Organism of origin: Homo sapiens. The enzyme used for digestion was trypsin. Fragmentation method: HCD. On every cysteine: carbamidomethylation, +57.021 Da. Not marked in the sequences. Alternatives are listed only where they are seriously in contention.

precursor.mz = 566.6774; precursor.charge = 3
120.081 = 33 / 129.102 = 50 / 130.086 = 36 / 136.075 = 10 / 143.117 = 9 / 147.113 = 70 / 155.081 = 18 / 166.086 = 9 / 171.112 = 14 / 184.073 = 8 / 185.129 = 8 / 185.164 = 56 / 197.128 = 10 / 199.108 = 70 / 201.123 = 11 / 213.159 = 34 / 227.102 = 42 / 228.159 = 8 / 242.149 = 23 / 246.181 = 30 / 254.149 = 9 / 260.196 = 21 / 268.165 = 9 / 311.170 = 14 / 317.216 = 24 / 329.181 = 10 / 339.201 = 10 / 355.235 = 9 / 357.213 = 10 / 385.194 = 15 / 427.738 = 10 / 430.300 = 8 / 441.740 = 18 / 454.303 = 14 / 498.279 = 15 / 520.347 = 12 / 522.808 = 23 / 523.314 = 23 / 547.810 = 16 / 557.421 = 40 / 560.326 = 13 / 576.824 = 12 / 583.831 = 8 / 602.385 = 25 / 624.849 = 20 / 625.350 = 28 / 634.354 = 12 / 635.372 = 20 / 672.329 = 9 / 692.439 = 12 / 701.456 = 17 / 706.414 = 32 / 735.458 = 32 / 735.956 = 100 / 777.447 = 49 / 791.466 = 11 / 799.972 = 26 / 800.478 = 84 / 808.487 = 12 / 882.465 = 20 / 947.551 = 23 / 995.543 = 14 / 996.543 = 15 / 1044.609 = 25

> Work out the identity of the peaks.
imm. F	120.08
y1-H2O	129.10
y1-NH3	130.09
y1	147.11
a2	185.16
b2	213.16
internal IGA	242.15
y2	260.20
internal PGL	268.17
internal GALS	329.18
internal PGLA	339.20
internal LIGA	355.24
b5	454.30
y4	520.35
y10^2+	522.81
y10^2+ isotope	523.31
y5	635.37
y6	706.41
y7	777.45
y16-NH3^2+	791.47
y16^2+	799.97
b9	808.49
y9	947.55
y10	1044.61

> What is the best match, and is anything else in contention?
VLIGALSPGLAADFLLK 0.99